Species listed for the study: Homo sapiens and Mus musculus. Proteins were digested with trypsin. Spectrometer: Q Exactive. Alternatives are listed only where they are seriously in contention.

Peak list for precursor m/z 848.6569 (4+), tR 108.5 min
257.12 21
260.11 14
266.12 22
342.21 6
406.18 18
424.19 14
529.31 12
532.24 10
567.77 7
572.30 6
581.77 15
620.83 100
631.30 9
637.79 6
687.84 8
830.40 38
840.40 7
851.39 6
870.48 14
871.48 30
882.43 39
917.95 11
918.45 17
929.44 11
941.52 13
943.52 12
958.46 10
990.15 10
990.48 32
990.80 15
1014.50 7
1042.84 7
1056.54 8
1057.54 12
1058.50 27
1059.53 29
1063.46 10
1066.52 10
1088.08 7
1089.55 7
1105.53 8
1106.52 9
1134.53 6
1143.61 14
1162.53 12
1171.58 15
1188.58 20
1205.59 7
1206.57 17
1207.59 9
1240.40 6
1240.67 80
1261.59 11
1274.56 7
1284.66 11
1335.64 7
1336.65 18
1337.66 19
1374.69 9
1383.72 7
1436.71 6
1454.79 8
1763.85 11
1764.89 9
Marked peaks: 830.40 [y7]; 958.46 [y8 +Q]; 1105.53 [y9 +F]; 1206.57 [y10 +T]; 1763.85 [y16]; 882.43 [y16(2+)]; 917.95 [y17(2+) +A]; 1059.53 [y20(2+) +PSV]; 1188.58 [y22(2+) +EE]; 990.15 [y27(3+)]; 1042.84 [y29(3+) +SA]; 1066.52 [y30(3+) +A]; 266.12 [b3 +GHA]; 424.19 [b5 +SA]; 1274.56 [b12]; 637.79 [b12(2+)]; 1374.69 [y12-NH3]; 687.84 [y12-NH3(2+)]; 406.18 [b5-H2O]; 918.45 [y17(2+)+i]; 990.48 [y27(3+)+i]
Putative peptide: GHASAPYFGKEEPSVAPSSTGKTFQPGSWMPR
Certainty: 0.90
Calculated mass: 3390.6092 Da; Precursor mass error: -3.1 ppm; Explained intensity: 35%; Cleavages seen: 11 of 31; Order not fixed by the main ion series: G1-H2, S4-A5, P6-K10, P13-V15, P17-K22, P26-R32